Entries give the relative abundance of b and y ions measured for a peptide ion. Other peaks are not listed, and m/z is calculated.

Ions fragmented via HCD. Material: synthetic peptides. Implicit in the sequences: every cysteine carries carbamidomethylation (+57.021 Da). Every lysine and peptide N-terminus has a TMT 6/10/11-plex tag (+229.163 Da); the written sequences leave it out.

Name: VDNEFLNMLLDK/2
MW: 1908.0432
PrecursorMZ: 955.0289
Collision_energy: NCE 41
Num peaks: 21
329.24 27 b1
376.28 100 y1
444.27 69 b2
491.30 25 y2
558.31 25 b3
604.39 23 y3
687.35 66 b4
717.47 15 y4
834.42 47 b5
848.51 10 y5
947.50 22 b6
962.55 9 y6
1061.55 38 b7
1075.64 6 y7
1192.59 13 b8
1222.71 3 y8
1305.67 5 b9
1351.75 1 y9
1418.76 1 b10
1465.79 1 y10
1533.78 2 b11

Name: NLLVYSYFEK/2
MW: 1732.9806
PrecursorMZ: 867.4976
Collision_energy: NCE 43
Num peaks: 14
344.21 100 b1
376.28 37 y1
457.30 89 b2
505.32 16 y2
570.38 75 b3
652.39 15 y3
669.45 34 b4
815.45 8 y4
832.51 9 b5
902.48 10 y5
919.55 5 b6
1065.55 10 y6
1164.61 5 y7
1277.70 2 y8

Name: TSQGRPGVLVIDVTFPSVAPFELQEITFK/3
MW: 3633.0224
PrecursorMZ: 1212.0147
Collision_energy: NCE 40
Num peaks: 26
376.28 30 y1
418.25 2 b2
523.34 13 y2
546.31 2 b3
563.33 6 b9++
612.87 10 b10++
624.39 24 y3
669.41 8 b11++
726.92 100 b12++
737.48 15 y4
759.43 5 b5
776.46 18 b13++
826.98 20 b14++
866.52 12 y5
900.51 10 b15++
992.56 3 b17++
994.58 9 y6
1012.57 2 b8
1107.66 6 y7
1125.66 3 b9
1224.73 2 b10
1236.70 3 y8
1452.84 16 b12
1480.82 8 y10
1551.86 3 y11
1608.90 3 y27++

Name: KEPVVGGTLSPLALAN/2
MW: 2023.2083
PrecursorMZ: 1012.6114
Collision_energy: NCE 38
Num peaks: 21
133.06 6 y1
204.10 9 y2
317.18 2 y3
388.22 2 y4
587.43 14 b1
598.36 5 y6
613.88 64 b8++
670.42 52 b9++
713.94 100 b10++
716.47 25 b2
762.46 6 b11++
813.52 2 b3
819.01 19 b12++
854.52 8 b13++
912.59 12 b4
1011.66 11 b5
1068.68 4 b6
1125.70 4 b7
1226.75 9 b8
1339.83 8 b9
1426.87 11 b10

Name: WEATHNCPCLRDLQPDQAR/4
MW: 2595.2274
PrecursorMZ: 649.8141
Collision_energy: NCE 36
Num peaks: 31
175.12 42 y1
246.16 5 y2
293.65 5 y5++
374.21 48 y3
414.22 4 y7++
416.25 5 b1
427.72 19 b5++
484.74 37 b6++
489.24 6 y4
545.29 29 b2
549.79 5 y9++
564.76 16 b7++
586.29 42 y5
590.61 9 b12+++
606.33 10 y10++
616.33 43 b3
627.29 20 y15+++
670.99 11 b14+++
714.35 6 y6
717.38 85 b4
727.67 4 y18+++
734.87 100 y12++
814.89 45 y13++
827.44 19 y7
854.44 10 b5
871.91 86 y14++
885.41 8 b12++
940.44 13 y15++
942.46 13 y8
1005.98 5 b14++
1026.48 8 y17++

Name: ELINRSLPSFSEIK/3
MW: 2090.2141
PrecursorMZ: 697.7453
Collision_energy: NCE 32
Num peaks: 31
359.21 36 b1
376.28 89 y1
428.27 39 b5++
471.78 32 b6++
472.30 32 b2
489.36 75 y2
518.80 54 y7++
528.32 46 b7++
575.34 7 y8++
576.85 7 b8++
585.38 32 b3
618.40 29 y3
620.37 21 b9++
693.90 21 b10++
696.91 7 y10++
699.42 18 b4
705.43 64 y4
737.42 14 b11++
753.93 14 y11++
801.94 86 b12++
810.47 29 y12++
852.50 36 y5
855.52 4 b5
858.48 32 b13++
867.01 61 y13++
939.53 29 y6
1036.59 100 y7
1055.64 25 b7
1149.67 7 y8
1236.70 14 y9
1602.87 7 b12

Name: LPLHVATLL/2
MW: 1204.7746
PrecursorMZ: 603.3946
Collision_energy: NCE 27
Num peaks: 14
245.19 6 y2
343.25 4 b1
345.73 49 b4++
346.23 14 y3
395.26 48 b5++
417.27 3 y4
430.78 66 b6++
481.31 100 b7++
516.34 4 y5
537.85 25 b8++
553.39 7 b3
690.45 10 b4
789.52 7 b5
860.56 4 b6